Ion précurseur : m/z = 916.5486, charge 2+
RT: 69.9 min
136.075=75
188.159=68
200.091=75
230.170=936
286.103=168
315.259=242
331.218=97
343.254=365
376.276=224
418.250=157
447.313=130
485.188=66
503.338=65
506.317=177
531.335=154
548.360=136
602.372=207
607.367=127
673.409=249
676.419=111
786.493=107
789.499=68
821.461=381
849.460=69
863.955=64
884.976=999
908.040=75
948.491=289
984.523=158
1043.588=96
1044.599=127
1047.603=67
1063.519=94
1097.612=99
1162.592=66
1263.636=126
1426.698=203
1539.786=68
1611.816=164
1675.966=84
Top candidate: [TMT6plex]-TSLAALEQIQTAK[TMT6plex]
How sure: 99%
Runners-up: none in contention
Elemental formula: C75[13C]8H144N18[15N]2O25; Theoretical neutral mass: 1831.0821 Da; Bond coverage: 11 of 12; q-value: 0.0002; Neutral mass: 1831.083 Da; Stretches of unproven order: E7-Q8
Peak annotations:
376.276  y1
447.313  y2
548.360  y3
676.419  y4
789.499  y5
331.218  b1
418.250  b2
531.335  b3
602.372  b4
673.409  b5
786.493  b6
1043.588  b8
503.338  a3
908.040  prec-NH3²⁺
230.170  tag ion

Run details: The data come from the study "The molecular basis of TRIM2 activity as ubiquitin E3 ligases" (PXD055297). The study covers Homo sapiens and Mus musculus. Sample conditions: method: TMT isobaric labelling, high pH reversed-phase fractionation, nanoLC-MS/MS DDA; fraction: fraction 3. The protease here was trypsin. The fragments were produced by HCD.